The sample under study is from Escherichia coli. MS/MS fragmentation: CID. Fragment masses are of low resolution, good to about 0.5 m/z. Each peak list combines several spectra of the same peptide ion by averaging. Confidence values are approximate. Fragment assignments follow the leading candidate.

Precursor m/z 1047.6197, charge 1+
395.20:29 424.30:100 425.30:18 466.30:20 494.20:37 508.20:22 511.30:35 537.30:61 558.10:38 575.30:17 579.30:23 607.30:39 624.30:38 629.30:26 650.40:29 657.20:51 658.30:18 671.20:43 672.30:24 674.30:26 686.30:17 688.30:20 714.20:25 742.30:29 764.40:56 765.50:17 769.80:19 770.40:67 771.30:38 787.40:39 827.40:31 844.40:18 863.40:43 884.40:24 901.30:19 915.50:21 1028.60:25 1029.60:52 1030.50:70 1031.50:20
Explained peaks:
* 424.30 = y4+
* 537.30 = y5+
* 650.40 = y6+
* 764.40 = y7+
* 863.40 = y8+
* 511.30 = b5+
* 624.30 = b6+
* 787.40 = b7+
* 844.40 = b8+
* 770.40 = b7-NH3+
* 827.40 = b8-NH3+
* 1029.60 = p-H2O+
* 425.30 = y4+ isotope
* 765.50 = y7+ isotope
* 771.30 = b7-NH3+ isotope
Possible peptides:
* AIVNLLYGGK (confident)
Modified residues: none
Theoretical neutral mass: 1046.6124 Da
Protein: Protein translocase subunit SecD (secD, P0AG90)
Location: 599-608
Order not shown by the fragments: A1-I2, G9-K10